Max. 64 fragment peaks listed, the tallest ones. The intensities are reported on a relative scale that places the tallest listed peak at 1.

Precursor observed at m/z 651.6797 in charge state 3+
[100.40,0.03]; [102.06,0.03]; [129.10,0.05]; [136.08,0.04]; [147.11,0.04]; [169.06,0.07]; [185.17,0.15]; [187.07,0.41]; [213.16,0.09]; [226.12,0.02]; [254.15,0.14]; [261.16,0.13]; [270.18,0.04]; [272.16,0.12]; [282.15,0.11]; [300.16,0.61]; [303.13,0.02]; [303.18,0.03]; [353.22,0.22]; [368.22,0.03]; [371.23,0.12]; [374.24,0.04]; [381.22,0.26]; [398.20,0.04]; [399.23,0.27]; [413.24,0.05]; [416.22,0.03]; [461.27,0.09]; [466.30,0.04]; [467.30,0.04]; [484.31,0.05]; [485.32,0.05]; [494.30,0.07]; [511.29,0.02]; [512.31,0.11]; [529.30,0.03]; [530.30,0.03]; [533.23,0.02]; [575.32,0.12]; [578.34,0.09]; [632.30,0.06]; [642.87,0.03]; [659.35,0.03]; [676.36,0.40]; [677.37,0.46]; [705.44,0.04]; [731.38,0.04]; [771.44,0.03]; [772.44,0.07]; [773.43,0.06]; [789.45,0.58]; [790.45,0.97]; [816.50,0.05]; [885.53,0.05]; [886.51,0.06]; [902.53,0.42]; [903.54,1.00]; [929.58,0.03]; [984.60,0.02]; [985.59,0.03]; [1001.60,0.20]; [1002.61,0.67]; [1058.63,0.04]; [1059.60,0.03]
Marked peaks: y2 +QR 303.18, y4 +DD 533.23, y5 +V 632.30, y6 +V 731.38, b6 705.44, b6 2+ 353.22, b9 +PQE 1059.60, b9 2+ 530.30, a1 102.06, Imm-Y 136.08
Rank 1: EVIHILPQEYVVDDQR (fairly high)
Chemical formula: C87H137N23O28 | Theoretical neutral mass: 1952.0003 Da | Precursor mass error: +8.7 ppm | Backbone bonds with an ion: 6 of 15 | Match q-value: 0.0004 | Protein match: Cell division protein FtsA (ftsA, Q728V2) | Residues: 122-137 | Organism: Nitratidesulfovibrio vulgaris

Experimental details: Organisms in this study: Nitratidesulfovibrio vulgaris str. Hildenborough and Methanococcus maripaludis S2. The peptides result from digestion with trypsin. Acquisition details: instrument Orbitrap Exploris 480, fragmentation HCD.